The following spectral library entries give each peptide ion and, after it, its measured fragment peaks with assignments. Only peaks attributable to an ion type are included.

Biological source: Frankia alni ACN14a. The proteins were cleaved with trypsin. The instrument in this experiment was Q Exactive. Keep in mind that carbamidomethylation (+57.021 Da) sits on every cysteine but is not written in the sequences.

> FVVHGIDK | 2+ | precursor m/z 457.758
72.082:424 <imm V>
84.081:220 <imm K-NH3>
86.097:382 <imm L/I>
110.072:177 <imm H>
120.081:1000 <imm F>
129.102:376 <y1-H2O>
130.086:123 <y1-NH3>
143.118:47 <internal-GI-CO>
147.113:199 <y1>
171.113:33 <internal-GI>
195.088:60 <internal-HG>
209.140:40 <internal-VH-CO>
219.149:968 <a2>
237.135:146 <internal-VH>
244.129:37 <y2-H2O>
247.144:364 <b2>
262.140:128 <y2>
285.156:162 <y5++>
294.156:112 <internal-VHG>
308.172:79 <internal-HGI>
334.688:205 <y6++>
375.224:46 <y3>
384.224:59 <y7++>
407.240:70 <internal-VHGI>
423.200:147 <internal-HGID>
432.245:334 <y4>
448.750:31 <precursor-H2O++>
483.270:27 <b4>
551.292:52 <y5-H2O>
569.304:323 <y5>
650.358:30 <y6-H2O>
668.373:419 <y6>
767.443:44 <y7>
Certainty: almost certain, 99%

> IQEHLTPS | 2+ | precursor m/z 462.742
70.066:469 <imm P>
84.045:31 <imm E-H2O>
86.097:772 <imm L/I>
101.071:26 <imm Q>
110.072:86 <imm H>
185.092:40 <y2-H2O>
203.103:1000 <y2>
225.123:24 <b2-NH3>
242.150:53 <b2>
304.151:32 <y3>
380.193:70 <internal-EHL>
395.167:33 <internal-QEH>
480.259:42 <a4>
481.240:57 <internal-EHLT>
491.227:31 <b4-NH3>
508.252:129 <b4>
621.337:79 <b5>
704.372:49 <b6-H2O>
722.378:76 <b6>
Certainty: almost certain, 99%

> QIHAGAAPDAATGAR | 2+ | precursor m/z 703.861
110.072:454 <imm H>
175.119:129 <y1>
181.109:67 <internal-HA-CO>
209.103:301 <internal-HA>
214.155:154 <a2>
224.139:161 <b2-H2O>
337.164:50 <internal-HAGA>
361.199:170 <b3-H2O>
362.181:284 <b3-NH3>
379.207:377 <b3>
432.237:145 <b4-H2O>
433.224:71 <b4-NH3>
450.246:66 <b4>
458.224:331 <b10-NH3++>
490.243:65 <b5-NH3>
546.300:340 <y6>
561.284:158 <b6-NH3>
574.289:55 <y13-H2O++>
578.310:58 <b6>
583.289:644 <y13++>
631.331:54 <b7-H2O>
632.319:72 <b7-NH3>
694.854:435 <precursor-H2O++>
695.353:571 <precursor-NH3++>
758.377:572 <y8>
829.421:348 <y9>
900.459:173 <y10>
957.475:1000 <y11>
1028.514:911 <y12>
1165.569:324 <y13>
Certainty: almost certain, 99%

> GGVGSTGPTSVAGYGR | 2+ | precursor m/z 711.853
129.103:75 <internal-GV-CO>
157.098:43 <internal-GV>
175.119:135 <y1>
199.108:41 <internal-PT>
214.119:117 <b3>
232.140:170 <y2>
238.120:52 <internal-TGP-H2O>
243.145:95 <a4>
256.130:40 <internal-TGP>
271.140:163 <b4>
330.175:75 <a5>
340.162:72 <b5-H2O>
358.175:60 <b5>
395.205:76 <y3>
441.209:97 <b6-H2O>
452.225:262 <y4>
454.236:154 <y9++>
498.234:81 <b7-H2O>
523.264:383 <y5>
622.332:174 <y6>
702.850:45 <precursor-H2O++>
709.364:231 <y7>
810.414:94 <y8>
907.464:790 <y9>
946.476:41 <y10-H2O>
964.485:1000 <y10>
1065.533:449 <y11>
1152.561:165 <y12>
1209.588:267 <y13>
Certainty: almost certain, 99%